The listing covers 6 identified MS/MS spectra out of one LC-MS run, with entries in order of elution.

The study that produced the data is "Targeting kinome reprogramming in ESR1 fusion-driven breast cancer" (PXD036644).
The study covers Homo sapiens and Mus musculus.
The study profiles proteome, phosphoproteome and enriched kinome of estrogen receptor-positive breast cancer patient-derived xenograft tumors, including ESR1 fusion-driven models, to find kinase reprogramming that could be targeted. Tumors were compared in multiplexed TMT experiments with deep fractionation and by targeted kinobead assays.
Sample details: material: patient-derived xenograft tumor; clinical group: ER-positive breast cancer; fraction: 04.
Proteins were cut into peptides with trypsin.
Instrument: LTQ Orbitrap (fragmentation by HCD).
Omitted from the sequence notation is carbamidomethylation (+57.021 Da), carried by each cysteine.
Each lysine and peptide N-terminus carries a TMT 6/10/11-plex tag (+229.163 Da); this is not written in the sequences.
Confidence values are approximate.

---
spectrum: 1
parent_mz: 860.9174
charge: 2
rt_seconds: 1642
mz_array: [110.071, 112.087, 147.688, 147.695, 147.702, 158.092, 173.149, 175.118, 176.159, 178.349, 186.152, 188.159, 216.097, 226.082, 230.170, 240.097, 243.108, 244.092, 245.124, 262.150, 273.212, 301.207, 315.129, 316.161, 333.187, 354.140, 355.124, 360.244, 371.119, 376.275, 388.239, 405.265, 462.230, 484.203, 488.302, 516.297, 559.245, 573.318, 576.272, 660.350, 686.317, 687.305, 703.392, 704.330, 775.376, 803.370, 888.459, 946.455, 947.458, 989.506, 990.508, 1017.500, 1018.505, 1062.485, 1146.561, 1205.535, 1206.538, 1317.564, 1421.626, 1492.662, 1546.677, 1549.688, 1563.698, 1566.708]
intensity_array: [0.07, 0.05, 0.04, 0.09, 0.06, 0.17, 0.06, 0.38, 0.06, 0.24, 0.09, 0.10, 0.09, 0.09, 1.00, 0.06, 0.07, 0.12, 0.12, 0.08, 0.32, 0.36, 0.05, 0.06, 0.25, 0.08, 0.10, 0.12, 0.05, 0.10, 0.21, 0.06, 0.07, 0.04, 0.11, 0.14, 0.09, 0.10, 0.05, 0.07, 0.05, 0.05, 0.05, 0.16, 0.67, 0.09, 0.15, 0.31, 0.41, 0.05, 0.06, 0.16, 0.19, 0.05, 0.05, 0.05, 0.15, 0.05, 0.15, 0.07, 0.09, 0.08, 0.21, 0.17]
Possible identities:
1. ASQGSDLEQNEASR (confident, 99%)
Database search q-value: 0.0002; Protein's organism: Homo sapiens
Peak assignments: y1+ at 175.118; y2+ at 262.150; y3+ at 333.187; y4+ at 462.230; y5+ at 576.272; y6+ at 704.330; y8+ at 946.455; y11+ at 1205.535; b1+ at 301.207; b2+ at 388.239; b3+ at 516.297; b4+ at 573.318; b5+ at 660.350; b6+ at 775.376; b7+ at 888.459; b8+ at 1017.500; y1-NH3+ at 158.092; y2-NH3+ at 245.124; y3-NH3+ at 316.161; y5-NH3+ at 559.245; y6-H2O+ at 686.317; y6-NH3+ at 687.305; a1+ at 273.212; a2+ at 360.244; a3+ at 488.302; a8+ at 989.506; SQ internal at 216.097; NE-H2O internal at 226.082; QN internal at 243.108; NE internal at 244.092; NEA internal at 315.129; Imm-R-NH3 at 112.087; whole tag at 230.170; b8+ M+1 at 1018.505

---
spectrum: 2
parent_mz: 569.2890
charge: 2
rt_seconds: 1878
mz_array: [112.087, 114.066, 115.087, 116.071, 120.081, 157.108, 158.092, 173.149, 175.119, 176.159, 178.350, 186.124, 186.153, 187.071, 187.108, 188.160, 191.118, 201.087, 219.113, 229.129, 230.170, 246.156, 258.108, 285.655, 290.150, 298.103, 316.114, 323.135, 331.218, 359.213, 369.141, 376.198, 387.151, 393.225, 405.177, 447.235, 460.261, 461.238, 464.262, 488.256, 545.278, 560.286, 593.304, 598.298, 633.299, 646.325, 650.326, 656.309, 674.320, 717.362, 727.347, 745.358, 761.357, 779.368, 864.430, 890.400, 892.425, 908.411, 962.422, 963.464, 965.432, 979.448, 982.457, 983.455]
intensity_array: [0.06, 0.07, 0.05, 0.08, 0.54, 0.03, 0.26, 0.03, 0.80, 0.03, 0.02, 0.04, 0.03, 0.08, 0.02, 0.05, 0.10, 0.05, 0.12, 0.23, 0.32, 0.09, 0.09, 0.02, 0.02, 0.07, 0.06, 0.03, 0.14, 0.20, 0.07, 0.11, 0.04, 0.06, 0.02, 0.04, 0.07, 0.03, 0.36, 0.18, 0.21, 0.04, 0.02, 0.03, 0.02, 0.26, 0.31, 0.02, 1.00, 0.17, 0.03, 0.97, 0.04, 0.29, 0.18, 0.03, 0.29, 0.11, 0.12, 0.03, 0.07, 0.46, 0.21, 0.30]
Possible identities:
1. EEGEAFAR (confident, 99%)
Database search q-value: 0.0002
Peak assignments: y1+ at 175.119; y2+ at 246.156; y3+ at 393.225; y4+ at 464.262; y5+ at 593.304; y6+ at 650.326; y7+ at 779.368; b1+ at 359.213; b2+ at 488.256; b3+ at 545.278; b4+ at 674.320; b5+ at 745.358; b6+ at 892.425; b7+ at 963.464; y1-H2O+ at 157.108; y1-NH3+ at 158.092; y2-NH3+ at 229.129; y3-NH3+ at 376.198; y4-NH3+ at 447.235; y6-NH3+ at 633.299; y7-H2O+ at 761.357; b4-H2O+ at 656.309; b5-H2O+ at 727.347; a1+ at 331.218; a2+ at 460.261; a4+ at 646.325; a5+ at 717.362; a6+ at 864.430; precursor-H2O++ at 560.286; EG internal at 187.071; AF-CO internal at 191.118; EA internal at 201.087; AF internal at 219.113; GEA internal at 258.108; AFA internal at 290.150; EGE-H2O internal at 298.103; EGE internal at 316.114; EGEA internal at 387.151; GEAF internal at 405.177; Imm-R-NH3 at 112.087; Imm-F at 120.081; whole tag at 230.170

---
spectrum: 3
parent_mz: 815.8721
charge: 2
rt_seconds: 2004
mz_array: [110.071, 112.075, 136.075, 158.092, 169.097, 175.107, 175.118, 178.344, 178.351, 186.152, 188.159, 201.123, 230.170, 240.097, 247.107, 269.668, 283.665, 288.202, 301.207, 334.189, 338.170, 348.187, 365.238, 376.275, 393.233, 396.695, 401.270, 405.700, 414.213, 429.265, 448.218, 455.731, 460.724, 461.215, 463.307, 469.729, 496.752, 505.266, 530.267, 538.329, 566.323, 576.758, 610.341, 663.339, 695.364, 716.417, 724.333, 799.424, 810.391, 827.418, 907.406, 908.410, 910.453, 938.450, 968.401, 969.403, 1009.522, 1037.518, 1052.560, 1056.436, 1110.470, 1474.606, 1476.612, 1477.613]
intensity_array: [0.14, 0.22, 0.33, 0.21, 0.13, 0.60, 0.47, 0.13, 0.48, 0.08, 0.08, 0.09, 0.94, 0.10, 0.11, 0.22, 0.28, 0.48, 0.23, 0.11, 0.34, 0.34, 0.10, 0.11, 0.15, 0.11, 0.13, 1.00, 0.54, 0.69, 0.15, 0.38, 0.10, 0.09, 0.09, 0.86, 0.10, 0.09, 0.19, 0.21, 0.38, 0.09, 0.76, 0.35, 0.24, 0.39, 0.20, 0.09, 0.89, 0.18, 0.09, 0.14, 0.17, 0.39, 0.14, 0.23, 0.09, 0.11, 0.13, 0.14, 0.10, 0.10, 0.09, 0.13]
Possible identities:
1. YESDEDSLGSSGR (probable, 90%)
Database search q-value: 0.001; Protein's organism: Homo sapiens
Peak assignments: y1+ at 175.118; y7+ at 663.339; y9+ at 907.406; b1+ at 393.233; b4+ at 724.333; b6+ at 968.401; y1-NH3+ at 158.092; a1+ at 365.238; Imm-Y at 136.075; whole tag at 230.170

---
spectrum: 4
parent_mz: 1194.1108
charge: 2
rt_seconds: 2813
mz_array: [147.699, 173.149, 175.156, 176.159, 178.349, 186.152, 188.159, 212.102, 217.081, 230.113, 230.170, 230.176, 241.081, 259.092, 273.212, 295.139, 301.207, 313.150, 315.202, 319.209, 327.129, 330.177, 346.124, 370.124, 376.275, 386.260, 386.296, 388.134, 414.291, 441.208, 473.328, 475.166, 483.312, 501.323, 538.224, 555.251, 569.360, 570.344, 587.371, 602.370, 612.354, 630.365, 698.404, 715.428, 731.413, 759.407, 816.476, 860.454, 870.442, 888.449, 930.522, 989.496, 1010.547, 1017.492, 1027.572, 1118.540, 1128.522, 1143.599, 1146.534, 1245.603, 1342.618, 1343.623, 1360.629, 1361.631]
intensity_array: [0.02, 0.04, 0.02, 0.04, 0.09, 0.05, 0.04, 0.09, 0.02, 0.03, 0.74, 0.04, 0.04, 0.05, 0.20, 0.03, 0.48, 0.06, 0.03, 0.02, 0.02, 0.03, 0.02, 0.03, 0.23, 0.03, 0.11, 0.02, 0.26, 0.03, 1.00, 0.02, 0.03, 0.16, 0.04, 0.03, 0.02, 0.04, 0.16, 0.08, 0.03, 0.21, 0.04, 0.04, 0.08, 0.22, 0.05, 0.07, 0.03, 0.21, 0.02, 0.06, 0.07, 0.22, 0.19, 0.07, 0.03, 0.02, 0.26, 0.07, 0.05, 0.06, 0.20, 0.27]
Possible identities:
1. AISEEEEEVDPNTQNPK (probable, 90%)
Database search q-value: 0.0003; Protein's organism: Homo sapiens
Peak assignments: y1+ at 376.275; y2+ at 473.328; y3+ at 587.371; y4+ at 715.428; y5+ at 816.476; y6+ at 930.522; y7+ at 1027.572; b1+ at 301.207; b2+ at 414.291; b3+ at 501.323; b4+ at 630.365; b5+ at 759.407; b6+ at 888.449; b7+ at 1017.492; b8+ at 1146.534; b9+ at 1245.603; b10+ at 1360.629; y3-H2O+ at 569.360; y3-NH3+ at 570.344; y4-NH3+ at 698.404; y7-NH3+ at 1010.547; b3-H2O+ at 483.312; b4-H2O+ at 612.354; b6-H2O+ at 870.442; b8-H2O+ at 1128.522; b10-H2O+ at 1342.618; a1+ at 273.212; a2+ at 386.296; a4+ at 602.370; a5+ at 731.413; a6+ at 860.454; a7+ at 989.496; a8+ at 1118.540; PN internal at 212.102; SE internal at 217.081; TQ internal at 230.113; EE-H2O internal at 241.081; EE internal at 259.092; PNT-H2O internal at 295.139; PNT internal at 313.150; DPN internal at 327.129; SEE internal at 346.124; EEE-H2O internal at 370.124; EEE internal at 388.134; PNTQ internal at 441.208; SEEE internal at 475.166; PNTQN internal at 555.251; whole tag at 230.170; b10-H2O+ M+1 at 1343.623; b10+ M+1 at 1361.631

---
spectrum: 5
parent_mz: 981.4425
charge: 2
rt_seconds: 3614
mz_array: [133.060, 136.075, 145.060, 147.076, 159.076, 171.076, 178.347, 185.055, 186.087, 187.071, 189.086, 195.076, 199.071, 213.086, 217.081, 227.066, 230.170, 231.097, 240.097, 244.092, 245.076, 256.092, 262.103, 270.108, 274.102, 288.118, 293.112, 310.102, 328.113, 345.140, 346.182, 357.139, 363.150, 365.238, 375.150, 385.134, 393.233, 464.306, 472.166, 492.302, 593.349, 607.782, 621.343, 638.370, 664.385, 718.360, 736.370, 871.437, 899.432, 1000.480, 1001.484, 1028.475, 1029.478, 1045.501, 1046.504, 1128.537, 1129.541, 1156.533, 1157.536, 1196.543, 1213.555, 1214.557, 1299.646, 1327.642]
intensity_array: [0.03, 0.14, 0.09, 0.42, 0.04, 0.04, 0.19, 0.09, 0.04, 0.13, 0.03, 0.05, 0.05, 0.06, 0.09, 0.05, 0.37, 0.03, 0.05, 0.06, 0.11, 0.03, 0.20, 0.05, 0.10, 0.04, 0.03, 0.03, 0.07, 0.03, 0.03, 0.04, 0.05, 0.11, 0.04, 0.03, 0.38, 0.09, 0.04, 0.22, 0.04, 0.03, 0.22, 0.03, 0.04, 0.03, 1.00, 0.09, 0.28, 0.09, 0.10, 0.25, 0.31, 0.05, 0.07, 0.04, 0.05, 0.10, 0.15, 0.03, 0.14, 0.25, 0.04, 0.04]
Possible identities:
1. YVEDYEQGLSGETDQ (confident, 99%)
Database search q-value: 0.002; Protein's organism: Mus musculus
Peak assignments: y1+ at 147.076; y2+ at 262.103; y3+ at 363.150; b1+ at 393.233; b2+ at 492.302; b3+ at 621.343; b4+ at 736.370; b5+ at 899.432; b6+ at 1028.475; b7+ at 1156.533; b8+ at 1213.555; y2-H2O+ at 244.092; y2-NH3+ at 245.076; y3-H2O+ at 345.140; b4-H2O+ at 718.360; a1+ at 365.238; a2+ at 464.306; a3+ at 593.349; a5+ at 871.437; a6+ at 1000.480; a7+ at 1128.537; SG internal at 145.060; GE-CO internal at 159.076; QG internal at 186.087; GE internal at 187.071; TD-CO internal at 189.086; TD-H2O internal at 199.071; ET-H2O internal at 213.086; TD internal at 217.081; ET internal at 231.097; SGE-H2O internal at 256.092; GET-H2O internal at 270.108; SGE internal at 274.102; GET internal at 288.118; YE internal at 293.112; SGET internal at 375.150; Imm-Y at 136.075; whole tag at 230.170; a6+ M+1 at 1001.484; b6+ M+1 at 1029.478

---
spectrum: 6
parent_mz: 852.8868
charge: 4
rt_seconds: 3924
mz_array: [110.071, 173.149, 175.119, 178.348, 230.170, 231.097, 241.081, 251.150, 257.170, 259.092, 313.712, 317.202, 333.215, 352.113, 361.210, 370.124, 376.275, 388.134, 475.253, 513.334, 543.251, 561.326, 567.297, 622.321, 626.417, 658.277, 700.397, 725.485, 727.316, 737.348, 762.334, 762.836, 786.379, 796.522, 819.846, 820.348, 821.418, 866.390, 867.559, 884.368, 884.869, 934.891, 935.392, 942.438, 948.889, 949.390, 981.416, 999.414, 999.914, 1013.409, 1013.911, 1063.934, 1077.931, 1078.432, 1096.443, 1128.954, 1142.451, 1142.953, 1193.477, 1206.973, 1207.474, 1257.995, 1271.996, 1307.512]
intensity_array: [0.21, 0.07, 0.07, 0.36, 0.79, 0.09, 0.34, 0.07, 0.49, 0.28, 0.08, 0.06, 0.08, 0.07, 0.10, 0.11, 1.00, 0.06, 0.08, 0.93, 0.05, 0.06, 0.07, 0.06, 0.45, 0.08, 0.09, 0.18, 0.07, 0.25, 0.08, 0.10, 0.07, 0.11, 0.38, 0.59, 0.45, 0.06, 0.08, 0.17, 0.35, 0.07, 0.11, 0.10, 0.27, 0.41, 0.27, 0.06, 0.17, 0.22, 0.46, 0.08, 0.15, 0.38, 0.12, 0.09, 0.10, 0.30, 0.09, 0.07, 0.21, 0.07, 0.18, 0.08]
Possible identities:
1. MNFDEDDREAADEEEEEEEAAVLHK (confident, 99%)
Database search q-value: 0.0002; Protein's organism: Homo sapiens
Peak assignments: y1+ at 376.275; y2+ at 513.334; y2++ at 257.170; y3+ at 626.417; y3++ at 313.712; y4+ at 725.485; y5+ at 796.522; y6+ at 867.559; y12++ at 821.418; y24++++ at 762.836; b1+ at 361.210; b2+ at 475.253; b3+ at 622.321; b4+ at 737.348; b5+ at 866.390; b6+ at 981.416; b7+ at 1096.443; b11++ at 762.334; b12++ at 819.846; b13++ at 884.368; b14++ at 948.889; b15++ at 1013.409; b16++ at 1077.931; b17++ at 1142.451; b18++ at 1206.973; b7-H2O+ at 1078.432; a1+ at 333.215; EE-CO internal at 231.097; EE-H2O internal at 241.081; LH internal at 251.150; EE internal at 259.092; EEE-H2O internal at 370.124; EEE internal at 388.134; Imm-H at 110.071; whole tag at 230.170; b12++ M+1 at 820.348; b13++ M+1 at 884.869; b14++ M+1 at 949.390; b15++ M+1 at 1013.911